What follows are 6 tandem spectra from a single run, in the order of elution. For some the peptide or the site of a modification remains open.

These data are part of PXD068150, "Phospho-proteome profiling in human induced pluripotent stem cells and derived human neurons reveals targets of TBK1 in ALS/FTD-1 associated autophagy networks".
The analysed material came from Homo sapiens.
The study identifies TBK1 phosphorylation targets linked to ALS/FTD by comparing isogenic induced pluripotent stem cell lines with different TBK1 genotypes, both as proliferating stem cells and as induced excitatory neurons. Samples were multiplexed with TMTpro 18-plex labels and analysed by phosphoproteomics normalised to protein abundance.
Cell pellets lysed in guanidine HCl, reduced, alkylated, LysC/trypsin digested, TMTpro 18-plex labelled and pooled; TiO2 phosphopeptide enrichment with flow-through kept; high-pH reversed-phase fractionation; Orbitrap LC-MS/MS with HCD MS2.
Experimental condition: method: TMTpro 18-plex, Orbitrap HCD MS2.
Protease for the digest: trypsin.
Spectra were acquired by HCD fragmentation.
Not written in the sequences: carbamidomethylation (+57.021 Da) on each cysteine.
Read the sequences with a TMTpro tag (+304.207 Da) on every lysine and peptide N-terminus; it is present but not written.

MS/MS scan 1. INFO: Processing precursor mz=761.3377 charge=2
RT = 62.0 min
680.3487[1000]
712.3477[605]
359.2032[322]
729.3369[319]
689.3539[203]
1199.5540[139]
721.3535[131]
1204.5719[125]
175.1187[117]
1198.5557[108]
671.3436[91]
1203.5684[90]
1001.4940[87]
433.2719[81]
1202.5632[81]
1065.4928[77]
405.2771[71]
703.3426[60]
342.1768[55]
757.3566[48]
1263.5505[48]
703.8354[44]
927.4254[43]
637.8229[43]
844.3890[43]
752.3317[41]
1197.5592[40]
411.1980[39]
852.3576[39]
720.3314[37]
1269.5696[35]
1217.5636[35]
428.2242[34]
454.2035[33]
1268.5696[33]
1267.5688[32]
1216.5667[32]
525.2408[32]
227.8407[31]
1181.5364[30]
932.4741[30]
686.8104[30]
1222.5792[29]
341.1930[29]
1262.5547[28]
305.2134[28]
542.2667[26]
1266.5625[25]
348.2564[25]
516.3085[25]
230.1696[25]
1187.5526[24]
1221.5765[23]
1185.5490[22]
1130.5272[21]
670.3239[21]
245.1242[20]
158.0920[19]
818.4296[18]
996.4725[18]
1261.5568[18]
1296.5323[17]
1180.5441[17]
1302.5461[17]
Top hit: QM(ox)SSQNS(ph)PSR (near certain)
Observed mass: 1520.661 Da
Fragment annotation:
680.3487[1000] none
712.3477[605] precursor-H3PO4²⁺
359.2032[322] y3
729.3369[319] precursor-CH4SO²⁺
689.3539[203] none
1199.5540[139] none
721.3535[131] none
1204.5719[125] none
175.1187[117] y1
1198.5557[108] none
671.3436[91] none
1203.5684[90] none
1001.4940[87] none
433.2719[81] b1
1202.5632[81] none
1065.4928[77] b7-H3PO4
405.2771[71] a1
703.3426[60] none
342.1768[55] y3-NH3
757.3566[48] y7-H3PO4
1263.5505[48] none
703.8354[44] none
927.4254[43] none
637.8229[43] none
844.3890[43] y8-H3PO4
752.3317[41] precursor-H2O²⁺
1197.5592[40] none
411.1980[39] none
852.3576[39] none
720.3314[37] none
1269.5696[35] none
1217.5636[35] none
428.2242[34] y4-H3PO4
454.2035[33] none
1268.5696[33] none
1267.5688[32] none
1216.5667[32] none
525.2408[32] none
227.8407[31] none
1181.5364[30] none
932.4741[30] b6-CH4SO
686.8104[30] none
1222.5792[29] none
341.1930[29] y3-H2O
1262.5547[28] none
305.2134[28] whole tag
542.2667[26] y5-H3PO4
1266.5625[25] none
348.2564[25] none
516.3085[25] b2-CH4SO
230.1696[25] none
1187.5526[24] none
1221.5765[23] none
1185.5490[22] none
1130.5272[21] none
670.3239[21] y6-H3PO4
245.1242[20] y2-NH3
158.0920[19] y1-NH3
818.4296[18] b5-CH4SO
996.4725[18] b6
1261.5568[18] none
1296.5323[17] none
1180.5441[17] none
1302.5461[17] none

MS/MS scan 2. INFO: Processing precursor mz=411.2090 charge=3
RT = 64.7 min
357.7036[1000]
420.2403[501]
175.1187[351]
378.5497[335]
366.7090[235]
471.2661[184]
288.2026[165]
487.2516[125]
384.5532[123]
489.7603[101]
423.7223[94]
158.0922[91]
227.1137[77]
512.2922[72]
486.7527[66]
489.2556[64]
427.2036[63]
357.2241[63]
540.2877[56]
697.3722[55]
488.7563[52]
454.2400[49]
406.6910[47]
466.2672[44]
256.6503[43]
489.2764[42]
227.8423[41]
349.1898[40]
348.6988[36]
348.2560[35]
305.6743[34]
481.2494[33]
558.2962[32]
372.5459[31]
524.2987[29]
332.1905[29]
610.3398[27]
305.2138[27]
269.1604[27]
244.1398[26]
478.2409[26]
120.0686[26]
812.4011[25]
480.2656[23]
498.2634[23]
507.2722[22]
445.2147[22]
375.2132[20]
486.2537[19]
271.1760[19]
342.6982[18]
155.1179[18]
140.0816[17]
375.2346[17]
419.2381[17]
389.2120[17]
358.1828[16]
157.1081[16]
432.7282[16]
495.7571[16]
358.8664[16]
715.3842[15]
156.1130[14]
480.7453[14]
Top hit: DSRNS(ph)LR (near certain)
Observed mass: 1230.605 Da
Fragment annotation:
357.7036[1000] y6-H3PO4²⁺
420.2403[501] b1
175.1187[351] y1
378.5497[335] precursor-H3PO4³⁺
366.7090[235] none
471.2661[184] y4-H3PO4
288.2026[165] y2
487.2516[125] none
384.5532[123] none
489.7603[101] none
423.7223[94] b5-H3PO4²⁺
158.0922[91] y1-NH3
227.1137[77] none
512.2922[72] none
486.7527[66] none
489.2556[64] none
427.2036[63] none
357.2241[63] y3-H3PO4
540.2877[56] none
697.3722[55] none
488.7563[52] none
454.2400[49] none
406.6910[47] y6²⁺
466.2672[44] none
256.6503[43] none
489.2764[42] none
227.8423[41] none
349.1898[40] none
348.6988[36] none
348.2560[35] none
305.6743[34] none
481.2494[33] none
558.2962[32] none
372.5459[31] none
524.2987[29] none
332.1905[29] b3²⁺
610.3398[27] none
305.2138[27] whole tag
269.1604[27] none
244.1398[26] SR internal
478.2409[26] none
120.0686[26] none
812.4011[25] none
480.2656[23] b6-H3PO4²⁺
498.2634[23] none
507.2722[22] b2
445.2147[22] none
375.2132[20] none
486.2537[19] none
271.1760[19] y2-NH3
342.6982[18] none
155.1179[18] none
140.0816[17] none
375.2346[17] none
419.2381[17] none
389.2120[17] b4²⁺
358.1828[16] SRN internal
157.1081[16] y1-H2O
432.7282[16] none
495.7571[16] none
358.8664[16] none
715.3842[15] none
156.1130[14] none
480.7453[14] none

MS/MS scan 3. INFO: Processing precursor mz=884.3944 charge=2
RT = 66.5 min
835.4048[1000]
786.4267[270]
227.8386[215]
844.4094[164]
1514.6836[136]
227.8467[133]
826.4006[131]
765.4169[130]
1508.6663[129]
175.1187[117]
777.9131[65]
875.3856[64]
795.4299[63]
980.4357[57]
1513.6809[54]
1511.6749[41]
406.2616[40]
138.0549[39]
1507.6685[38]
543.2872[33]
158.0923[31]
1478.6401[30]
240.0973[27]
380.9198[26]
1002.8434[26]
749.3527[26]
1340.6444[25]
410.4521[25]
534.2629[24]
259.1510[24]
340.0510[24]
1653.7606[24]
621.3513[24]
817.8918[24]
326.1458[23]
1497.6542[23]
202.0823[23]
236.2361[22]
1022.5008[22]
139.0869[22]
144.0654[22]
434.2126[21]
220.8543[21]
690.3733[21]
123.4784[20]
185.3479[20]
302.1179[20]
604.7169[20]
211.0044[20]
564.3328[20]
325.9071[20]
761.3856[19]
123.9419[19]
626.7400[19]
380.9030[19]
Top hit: TSAGS(ph)SSGTNSSGQR (very likely); or TSAGSSS(ph)GTNSSGQR (long shot)
Same sequence; the site is what is uncertain.
Observed mass: 1766.774 Da
Fragment annotation for the leading candidate:
835.4048[1000] precursor-H3PO4²⁺
786.4267[270] none
227.8386[215] none
844.4094[164] none
1514.6836[136] none
227.8467[133] none
826.4006[131] none
765.4169[130] none
1508.6663[129] none
175.1187[117] y1
777.9131[65] none
875.3856[64] b6
795.4299[63] none
980.4357[57] y10
1513.6809[54] none
1511.6749[41] none
406.2616[40] b1
138.0549[39] none
1507.6685[38] none
543.2872[33] none
158.0923[31] y1-NH3
1478.6401[30] none
240.0973[27] none
380.9198[26] none
1002.8434[26] none
749.3527[26] y7
1340.6444[25] none
410.4521[25] none
534.2629[24] y5
259.1510[24] none
340.0510[24] none
1653.7606[24] none
621.3513[24] b4
817.8918[24] none
326.1458[23] none
1497.6542[23] none
202.0823[23] none
236.2361[22] none
1022.5008[22] b9-H3PO4
139.0869[22] none
144.0654[22] none
434.2126[21] none
220.8543[21] none
690.3733[21] b5-H3PO4
123.4784[20] none
185.3479[20] none
302.1179[20] none
604.7169[20] none
211.0044[20] none
564.3328[20] b3
325.9071[20] none
761.3856[19] none
123.9419[19] none
626.7400[19] none
380.9030[19] none

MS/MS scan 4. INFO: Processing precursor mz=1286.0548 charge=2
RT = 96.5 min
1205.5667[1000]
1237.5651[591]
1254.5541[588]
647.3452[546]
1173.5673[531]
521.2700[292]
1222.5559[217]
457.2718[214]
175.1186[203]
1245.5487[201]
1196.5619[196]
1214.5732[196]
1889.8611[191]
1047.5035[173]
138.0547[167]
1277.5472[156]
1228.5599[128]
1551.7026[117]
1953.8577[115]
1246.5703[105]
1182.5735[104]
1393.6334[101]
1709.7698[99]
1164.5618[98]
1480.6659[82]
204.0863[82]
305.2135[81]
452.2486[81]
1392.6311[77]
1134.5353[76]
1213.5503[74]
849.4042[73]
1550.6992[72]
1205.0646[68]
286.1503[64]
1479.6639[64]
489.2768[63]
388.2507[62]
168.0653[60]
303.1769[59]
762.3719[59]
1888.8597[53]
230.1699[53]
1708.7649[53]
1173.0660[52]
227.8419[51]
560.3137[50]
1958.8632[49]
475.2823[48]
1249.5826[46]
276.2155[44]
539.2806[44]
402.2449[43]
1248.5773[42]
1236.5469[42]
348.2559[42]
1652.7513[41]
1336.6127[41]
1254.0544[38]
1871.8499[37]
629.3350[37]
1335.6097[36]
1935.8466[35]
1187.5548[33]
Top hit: M(ox)S(ph)PM(ox)GTASGSNSPTSDSASVQR (very likely); or M(ox)SPM(ox)GT(ph)ASGSNSPTSDSASVQR (long shot)
Same sequence; the site is what is uncertain.
Observed mass: 2570.095 Da
Fragment annotation for the leading candidate:
1205.5667[1000] none
1237.5651[591] none
1254.5541[588] none
647.3452[546] y6
1173.5673[531] none
521.2700[292] b2-H3PO4
1222.5559[217] none
457.2718[214] none
175.1186[203] y1
1245.5487[201] none
1196.5619[196] none
1214.5732[196] none
1889.8611[191] none
1047.5035[173] y10
138.0547[167] none
1277.5472[156] precursor-NH3²⁺
1228.5599[128] none
1551.7026[117] y16 13C
1953.8577[115] none
1246.5703[105] none
1182.5735[104] none
1393.6334[101] y14 13C
1709.7698[99] y18 13C
1164.5618[98] none
1480.6659[82] y15 13C
204.0863[82] none
305.2135[81] whole tag
452.2486[81] b1
1392.6311[77] y14
1134.5353[76] y11
1213.5503[74] none
849.4042[73] y8
1550.6992[72] y16
1205.0646[68] none
286.1503[64] y2-NH3
1479.6639[64] y15
489.2768[63] y4
388.2507[62] none
168.0653[60] none
303.1769[59] y2
762.3719[59] y7
1888.8597[53] y20-CH4SO
230.1699[53] none
1708.7649[53] y18
1173.0660[52] none
227.8419[51] none
560.3137[50] y5
1958.8632[49] none
475.2823[48] none
1249.5826[46] y12 13C
276.2155[44] none
539.2806[44] none
402.2449[43] y3
1248.5773[42] y12
1236.5469[42] none
348.2559[42] none
1652.7513[41] none
1336.6127[41] y13 13C
1254.0544[38] precursor-CH4SO²⁺
1871.8499[37] none
629.3350[37] y6-H2O
1335.6097[36] y13
1935.8466[35] none
1187.5548[33] none

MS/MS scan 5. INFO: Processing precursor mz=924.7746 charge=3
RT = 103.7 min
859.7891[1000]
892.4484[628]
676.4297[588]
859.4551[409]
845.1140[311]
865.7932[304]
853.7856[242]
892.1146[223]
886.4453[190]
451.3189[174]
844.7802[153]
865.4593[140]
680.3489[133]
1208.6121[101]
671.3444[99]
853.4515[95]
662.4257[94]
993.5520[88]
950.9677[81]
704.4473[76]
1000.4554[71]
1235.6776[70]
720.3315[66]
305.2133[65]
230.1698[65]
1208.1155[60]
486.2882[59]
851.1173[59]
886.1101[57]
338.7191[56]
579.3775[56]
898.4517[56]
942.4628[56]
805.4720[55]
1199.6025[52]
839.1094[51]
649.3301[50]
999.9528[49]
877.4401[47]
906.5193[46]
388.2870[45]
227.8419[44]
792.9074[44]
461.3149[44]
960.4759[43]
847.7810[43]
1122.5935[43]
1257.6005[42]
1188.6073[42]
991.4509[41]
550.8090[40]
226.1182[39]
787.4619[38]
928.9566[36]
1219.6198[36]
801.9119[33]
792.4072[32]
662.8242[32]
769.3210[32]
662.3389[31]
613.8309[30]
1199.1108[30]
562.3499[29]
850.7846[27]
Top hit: RSRPTS(ph)EGS(ph)DIESTEPQK (likely); or RSRPT(ph)SEGS(ph)DIESTEPQK (long shot)
Same sequence; the site is what is uncertain.
Observed mass: 2771.302 Da
Fragment annotation for the leading candidate:
859.7891[1000] none
892.4484[628] precursor-H3PO4³⁺ 13C
676.4297[588] y3
859.4551[409] none
845.1140[311] none
865.7932[304] none
853.7856[242] none
892.1146[223] precursor-H3PO4³⁺
886.4453[190] none
451.3189[174] y1
844.7802[153] none
865.4593[140] none
680.3489[133] none
1208.6121[101] none
671.3444[99] none
853.4515[95] none
662.4257[94] none
993.5520[88] y6
950.9677[81] none
704.4473[76] b3
1000.4554[71] b15-H3PO4²⁺ 13C
1235.6776[70] y8
720.3315[66] b10-H3PO4²⁺
305.2133[65] whole tag
230.1698[65] none
1208.1155[60] none
486.2882[59] b6-H3PO4²⁺
851.1173[59] none
886.1101[57] none
338.7191[56] y3²⁺
579.3775[56] y2
898.4517[56] none
942.4628[56] none
805.4720[55] y4
1199.6025[52] none
839.1094[51] none
649.3301[50] none
999.9528[49] b15-H3PO4²⁺
877.4401[47] none
906.5193[46] y5
388.2870[45] none
227.8419[44] none
792.9074[44] none
461.3149[44] b1
960.4759[43] none
847.7810[43] none
1122.5935[43] y7
1257.6005[42] none
1188.6073[42] none
991.4509[41] none
550.8090[40] b7-H3PO4²⁺
226.1182[39] none
787.4619[38] y4-H2O
928.9566[36] none
1219.6198[36] none
801.9119[33] none
792.4072[32] none
662.8242[32] b9-H3PO4²⁺
769.3210[32] b10²⁺
662.3389[31] none
613.8309[30] none
1199.1108[30] none
562.3499[29] y2-NH3
850.7846[27] none

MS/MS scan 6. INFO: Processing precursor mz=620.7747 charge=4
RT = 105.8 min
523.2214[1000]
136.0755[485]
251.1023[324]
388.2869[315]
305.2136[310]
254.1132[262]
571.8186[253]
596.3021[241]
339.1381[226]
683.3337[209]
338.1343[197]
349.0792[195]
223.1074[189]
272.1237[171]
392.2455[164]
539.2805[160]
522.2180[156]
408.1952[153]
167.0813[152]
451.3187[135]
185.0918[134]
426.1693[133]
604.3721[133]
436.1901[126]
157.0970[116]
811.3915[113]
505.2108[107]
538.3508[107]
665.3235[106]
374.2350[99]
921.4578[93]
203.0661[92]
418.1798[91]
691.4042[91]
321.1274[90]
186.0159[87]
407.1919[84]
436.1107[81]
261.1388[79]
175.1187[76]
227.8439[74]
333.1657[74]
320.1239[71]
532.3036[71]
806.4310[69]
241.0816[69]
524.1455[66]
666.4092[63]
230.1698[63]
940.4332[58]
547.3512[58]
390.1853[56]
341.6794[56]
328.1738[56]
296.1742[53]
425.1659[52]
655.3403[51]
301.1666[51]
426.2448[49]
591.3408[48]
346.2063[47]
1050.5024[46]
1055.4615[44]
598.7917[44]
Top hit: SM(ox)GSQEDDSGNKPSSYS(ph) (very likely); or SM(ox)GSQEDDSGNKPSS(ph)YS (long shot)
Same sequence; the site is what is uncertain.
Observed mass: 2479.070 Da
Fragment annotation for the leading candidate:
523.2214[1000] none
136.0755[485] Imm-Y
251.1023[324] y2-H3PO4
388.2869[315] none
305.2136[310] whole tag
254.1132[262] PSS-H2O internal
571.8186[253] none
596.3021[241] b3
339.1381[226] none
683.3337[209] b4
338.1343[197] y3-H3PO4
349.0792[195] y2
223.1074[189] none
272.1237[171] PSS internal
392.2455[164] b1
539.2805[160] b2
522.2180[156] y5-H3PO4
408.1952[153] none
167.0813[152] none
451.3187[135] none
185.0918[134] none
426.1693[133] none
604.3721[133] GNK internal
436.1901[126] none
157.0970[116] none
811.3915[113] b5
505.2108[107] none
538.3508[107] none
665.3235[106] b4-H2O
374.2350[99] none
921.4578[93] none
203.0661[92] none
418.1798[91] none
691.4042[91] SGNK internal
321.1274[90] none
186.0159[87] y1
407.1919[84] none
436.1107[81] y3
261.1388[79] none
175.1187[76] none
227.8439[74] none
333.1657[74] none
320.1239[71] none
532.3036[71] b3-CH4SO
806.4310[69] none
241.0816[69] none
524.1455[66] none
666.4092[63] none
230.1698[63] none
940.4332[58] b6
547.3512[58] none
390.1853[56] none
341.6794[56] none
328.1738[56] none
296.1742[53] none
425.1659[52] y4-H3PO4
655.3403[51] a4
301.1666[51] none
426.2448[49] none
591.3408[48] none
346.2063[47] none
1050.5024[46] none
1055.4615[44] b7
598.7917[44] none